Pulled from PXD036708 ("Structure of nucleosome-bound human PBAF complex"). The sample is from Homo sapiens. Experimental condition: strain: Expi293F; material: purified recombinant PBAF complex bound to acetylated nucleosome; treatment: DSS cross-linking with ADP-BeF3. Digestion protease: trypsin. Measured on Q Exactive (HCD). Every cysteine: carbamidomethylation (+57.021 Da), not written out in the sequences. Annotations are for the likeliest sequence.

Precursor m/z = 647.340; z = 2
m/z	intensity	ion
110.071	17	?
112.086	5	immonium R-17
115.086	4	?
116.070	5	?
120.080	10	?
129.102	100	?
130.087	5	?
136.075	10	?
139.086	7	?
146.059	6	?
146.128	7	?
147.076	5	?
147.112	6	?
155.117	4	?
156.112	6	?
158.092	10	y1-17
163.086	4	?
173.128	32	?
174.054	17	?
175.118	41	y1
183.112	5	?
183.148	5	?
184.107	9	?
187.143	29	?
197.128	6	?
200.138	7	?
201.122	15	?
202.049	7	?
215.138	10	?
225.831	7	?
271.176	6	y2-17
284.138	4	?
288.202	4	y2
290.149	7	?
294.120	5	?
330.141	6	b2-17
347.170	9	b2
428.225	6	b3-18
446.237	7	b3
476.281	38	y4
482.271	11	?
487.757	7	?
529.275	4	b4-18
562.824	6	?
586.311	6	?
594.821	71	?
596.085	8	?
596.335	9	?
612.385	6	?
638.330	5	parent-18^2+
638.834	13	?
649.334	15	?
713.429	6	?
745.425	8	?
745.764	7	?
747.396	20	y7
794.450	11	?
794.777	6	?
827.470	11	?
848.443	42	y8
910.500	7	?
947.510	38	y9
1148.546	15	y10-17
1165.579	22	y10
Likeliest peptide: KW(diox)VTVGDTSLR
Confidence in the match: high, 90%
Alternatives: n/a
Modifications: dioxidation on W2
Calculated mass: 1292.6725 Da
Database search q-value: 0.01
Order not shown by the fragments: V5-D7, T8-S9